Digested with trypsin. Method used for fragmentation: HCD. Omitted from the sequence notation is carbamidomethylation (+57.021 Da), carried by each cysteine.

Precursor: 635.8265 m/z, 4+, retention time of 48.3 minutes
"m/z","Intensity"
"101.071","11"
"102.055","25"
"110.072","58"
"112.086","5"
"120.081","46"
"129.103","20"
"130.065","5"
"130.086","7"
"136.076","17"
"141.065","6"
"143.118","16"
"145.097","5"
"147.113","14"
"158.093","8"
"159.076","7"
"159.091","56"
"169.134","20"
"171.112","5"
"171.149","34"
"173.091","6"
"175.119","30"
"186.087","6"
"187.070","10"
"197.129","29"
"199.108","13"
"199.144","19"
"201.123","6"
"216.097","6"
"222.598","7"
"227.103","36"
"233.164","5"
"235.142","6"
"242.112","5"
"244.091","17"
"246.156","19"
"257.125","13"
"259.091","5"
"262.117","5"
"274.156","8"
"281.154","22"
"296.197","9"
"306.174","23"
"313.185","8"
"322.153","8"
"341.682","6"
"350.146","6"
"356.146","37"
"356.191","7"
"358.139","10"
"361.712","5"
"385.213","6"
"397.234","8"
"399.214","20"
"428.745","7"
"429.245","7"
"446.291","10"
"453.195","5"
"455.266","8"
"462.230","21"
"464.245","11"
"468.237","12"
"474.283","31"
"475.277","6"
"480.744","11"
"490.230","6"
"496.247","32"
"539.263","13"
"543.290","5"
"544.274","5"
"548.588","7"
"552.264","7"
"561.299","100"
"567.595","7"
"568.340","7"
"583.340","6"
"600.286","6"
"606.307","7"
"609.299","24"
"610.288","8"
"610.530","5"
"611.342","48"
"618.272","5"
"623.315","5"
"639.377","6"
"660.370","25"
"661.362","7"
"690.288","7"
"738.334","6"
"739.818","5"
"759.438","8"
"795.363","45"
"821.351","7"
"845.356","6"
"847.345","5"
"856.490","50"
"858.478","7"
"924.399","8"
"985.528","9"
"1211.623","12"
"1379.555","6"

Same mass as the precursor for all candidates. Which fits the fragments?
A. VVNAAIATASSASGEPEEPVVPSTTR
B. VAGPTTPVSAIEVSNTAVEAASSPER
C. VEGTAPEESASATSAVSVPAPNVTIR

Choose A, VVNAAIATASSASGEPEEPVVPSTTR.

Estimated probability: 99%
Matched peaks:
immonium E 102.055
immonium R-17 112.086
y1-17 158.093
a2 171.149
y1 175.119
b2 199.144
internal-ASG 216.097
internal-NAA 257.125
y5(2+) 281.154
internal-PVV 296.197
b3 313.185
internal-EPE 356.146
internal-VNAA 356.191
y8(2+) 428.745
y8(2+)+i 429.245
internal-PEEP 453.195
b5 455.266
y4 464.245
y5-18 543.290
y5-17 544.274
internal-PEEPV 552.264
y5 561.299
b6 568.340
y11(2+) 606.307
b7 639.377
y6 660.370
y7 759.438
y8 856.490
b11 985.528
y11 1211.623